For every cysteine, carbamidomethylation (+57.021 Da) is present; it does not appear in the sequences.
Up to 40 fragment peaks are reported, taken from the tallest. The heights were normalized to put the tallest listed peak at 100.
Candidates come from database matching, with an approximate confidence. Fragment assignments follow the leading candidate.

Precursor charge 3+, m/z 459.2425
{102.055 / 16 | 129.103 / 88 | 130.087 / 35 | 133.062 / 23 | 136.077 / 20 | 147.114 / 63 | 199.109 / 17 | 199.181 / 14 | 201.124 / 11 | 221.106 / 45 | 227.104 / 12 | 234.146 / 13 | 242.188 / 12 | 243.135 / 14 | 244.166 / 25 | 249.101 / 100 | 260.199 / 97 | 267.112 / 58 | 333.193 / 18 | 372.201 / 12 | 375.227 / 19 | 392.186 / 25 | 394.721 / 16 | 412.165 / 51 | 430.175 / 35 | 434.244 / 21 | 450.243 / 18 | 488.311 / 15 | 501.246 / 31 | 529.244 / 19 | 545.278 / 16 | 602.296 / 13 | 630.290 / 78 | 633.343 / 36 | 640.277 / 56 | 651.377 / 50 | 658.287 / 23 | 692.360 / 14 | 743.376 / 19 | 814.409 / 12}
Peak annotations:
mz,ion
147.114,y1 +K
333.193,y2 +W
434.244,y3 +T
633.343,y5 +AQ
372.201,b3 +TRN
501.246,b4 +E
630.290,b5 +E
743.376,b6 +L
814.409,b7 +A
129.103,y1-H2O
130.087,y1-NH3
545.278,y4-NH3
602.296,a5
529.244,int RNEE
102.055,E immonium
What it could be:
- TRNEELAQTWK	firm, 99%
PTMs: none
Molecular formula: C59H94N18O20
Theoretical neutral mass: 1374.6892 Da
Mass error: +12.0 ppm
Intensity explained: 38%
Bonds covered: 8 of 10
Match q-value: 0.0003
Protein match: Nuclear protein localization protein 4 homolog (NPLOC4, Q8TAT6)
Taxon: Homo sapiens
Neutral mass: 1374.706 Da

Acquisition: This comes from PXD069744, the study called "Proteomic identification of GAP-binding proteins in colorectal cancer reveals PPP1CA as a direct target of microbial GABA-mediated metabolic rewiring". Organism: Homo sapiens. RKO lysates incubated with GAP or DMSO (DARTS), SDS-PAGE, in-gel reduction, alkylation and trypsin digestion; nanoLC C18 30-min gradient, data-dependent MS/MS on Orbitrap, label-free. Sample conditions: strain: RKO; material: cell lysate; health: colorectal cancer; treatment: vehicle (DMSO). The peptides result from digestion with trypsin. How were the spectra acquired? On Orbitrap Fusion Lumos, using HCD.